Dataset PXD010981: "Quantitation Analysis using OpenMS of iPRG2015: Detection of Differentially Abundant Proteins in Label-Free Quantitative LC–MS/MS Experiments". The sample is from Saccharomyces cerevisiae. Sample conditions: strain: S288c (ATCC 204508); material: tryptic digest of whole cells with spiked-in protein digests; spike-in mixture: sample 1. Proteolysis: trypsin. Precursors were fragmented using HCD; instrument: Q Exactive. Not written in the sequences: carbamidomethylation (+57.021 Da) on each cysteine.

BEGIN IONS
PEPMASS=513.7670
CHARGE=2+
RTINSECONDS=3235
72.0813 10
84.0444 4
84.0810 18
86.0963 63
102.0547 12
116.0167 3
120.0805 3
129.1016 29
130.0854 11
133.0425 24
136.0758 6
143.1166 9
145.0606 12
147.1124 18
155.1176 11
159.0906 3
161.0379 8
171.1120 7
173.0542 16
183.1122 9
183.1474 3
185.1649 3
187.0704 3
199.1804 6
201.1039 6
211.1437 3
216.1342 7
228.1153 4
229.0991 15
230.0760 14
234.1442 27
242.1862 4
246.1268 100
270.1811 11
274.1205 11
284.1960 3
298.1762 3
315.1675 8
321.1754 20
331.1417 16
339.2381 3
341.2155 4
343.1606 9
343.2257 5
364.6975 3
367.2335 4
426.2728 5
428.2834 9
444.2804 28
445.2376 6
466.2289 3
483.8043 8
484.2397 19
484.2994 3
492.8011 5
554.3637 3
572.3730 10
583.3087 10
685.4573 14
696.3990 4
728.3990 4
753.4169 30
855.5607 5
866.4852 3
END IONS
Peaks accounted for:
147.1124 y1 +K
234.1442 y2 +S
321.1754 y3 +S
484.2397 y4 +Y
583.3087 y5 +V
696.3990 y6 +L
753.4169 y7 +G
866.4852 y8 +L
274.1205 b2 +CL
331.1417 b3 +G
129.1016 y1-18
130.0854 y1-17
216.1342 y2-18
466.2289 y4-18
133.0425 a1
246.1268 a2
143.1166 internal LG-28
171.1120 internal LG
270.1811 internal GLV
284.1960 internal LGL
72.0813 imm(V)
84.0810 imm(K-17)
86.0963 imm(L/I)
136.0758 imm(Y)
Potential peptides:
#1 CLGLVYSSK	secure, 99%
PTMs: only the fixed ones
Calculated mass: 1025.5216 Da
Matched intensity: 62%
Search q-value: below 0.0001
Taxon: Saccharomyces cerevisiae